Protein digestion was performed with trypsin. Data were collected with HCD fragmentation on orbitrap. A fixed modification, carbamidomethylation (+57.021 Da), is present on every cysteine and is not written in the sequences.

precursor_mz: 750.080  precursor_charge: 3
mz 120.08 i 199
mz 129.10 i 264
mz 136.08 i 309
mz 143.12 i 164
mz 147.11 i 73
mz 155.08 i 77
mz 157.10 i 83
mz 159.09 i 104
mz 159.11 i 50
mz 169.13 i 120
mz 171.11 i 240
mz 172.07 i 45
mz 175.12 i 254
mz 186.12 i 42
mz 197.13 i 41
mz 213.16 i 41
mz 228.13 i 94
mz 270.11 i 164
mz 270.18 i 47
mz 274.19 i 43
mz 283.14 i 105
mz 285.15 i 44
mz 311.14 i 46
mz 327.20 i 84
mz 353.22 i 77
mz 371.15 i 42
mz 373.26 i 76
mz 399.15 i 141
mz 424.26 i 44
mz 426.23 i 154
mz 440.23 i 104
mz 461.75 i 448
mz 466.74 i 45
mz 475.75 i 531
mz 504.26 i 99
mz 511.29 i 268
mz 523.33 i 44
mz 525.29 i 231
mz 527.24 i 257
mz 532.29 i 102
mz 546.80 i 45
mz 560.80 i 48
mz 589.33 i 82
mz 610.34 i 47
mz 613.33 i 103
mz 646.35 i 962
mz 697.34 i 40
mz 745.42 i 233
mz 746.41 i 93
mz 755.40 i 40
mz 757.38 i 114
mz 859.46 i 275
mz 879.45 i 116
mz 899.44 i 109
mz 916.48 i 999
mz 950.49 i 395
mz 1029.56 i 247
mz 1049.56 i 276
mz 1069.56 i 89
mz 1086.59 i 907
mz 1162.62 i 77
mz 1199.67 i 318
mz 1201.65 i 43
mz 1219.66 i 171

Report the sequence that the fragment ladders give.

The precursor has m/z 750.080 and charge 3+, which gives a neutral mass of 2247.218 Da.

Reading from the C-terminal end, the y series starts at water plus a proton (19.018):
y1 175.12: +156.10 = R
y2 274.19: +99.07 = V
y3 373.26: +99.07 = V
y5 589.33: +216.07 = maybe D + T, or E + S; order not shown
y6 646.35: +57.02 = G
y7 745.42: +99.07 = V
y8 859.46: +114.04 = N
y9 916.48: +57.02 = G
y10 1029.56: +113.08 = L/I
y11 1086.59: +57.03 = G
y12 1199.67: +113.08 = L/I
The whole peptide (MH+) lies 1048.56 above the last y ion, matching a gap that this step does not resolve

b ladder, starting at 1.007 for a proton, read from the N-terminus:
b2 155.08: +154.07 = maybe G + P; order not shown
b3 270.11: +115.03 = D
b4 399.15: +129.04 = E
b5 527.24: +128.09 = K
b ion 879.45: +352.21 = a gap that this step does not resolve
b ion 950.49: +71.04 = A
b ion 1049.56: +99.07 = V
b ion 1219.66: +170.10 = maybe A + V, or G + L/I; order not shown

So far the sequence reads [gap 154.07]DEK[gap 352.21]AVLGLGNVG[gap 216.07]VVR, with masses in place of the unread parts. Any L could be I.

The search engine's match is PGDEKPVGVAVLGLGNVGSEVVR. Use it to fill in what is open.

154.07 Da is PG, whose residues add up to 154.074.
352.21 Da is PVGV, whose residues add up to 352.211.
216.07 Da is SE, whose residues add up to 216.075.
Its calculated mass is 2247.222 Da, and the precursor gives 2247.218.

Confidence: 0.99
Assignments:
  129.10 internal-VG-CO
  143.12 internal-VA-CO
  155.08 b2
  157.10 internal-VG
  169.13 internal-PV-CO
  171.11 internal-VA
  172.07 internal-GN
  175.12 y1
  197.13 internal-PV
  213.16 internal-VL
  228.13 internal-GVA
  270.11 b3
  270.18 internal-VAV
  274.19 y2
  285.15 internal-LGN
  327.20 internal-VGVA
  353.22 internal-PVGV
  371.15 a4
  373.26 y3
  399.15 b4
  424.26 internal-PVGVA
  440.23 b9++
  466.74 b10-H2O++
  475.75 b10++
  525.29 b11++
  527.24 b5
  589.33 y5
  610.34 b13++
  646.35 y6
  745.42 y7
  859.46 y8
  879.45 b9
  916.48 y9
  950.49 b10
  1029.56 y10
  1049.56 b11
  1069.56 y11-NH3
  1086.59 y11
  1199.67 y12
  1201.65 b13-H2O
  1219.66 b13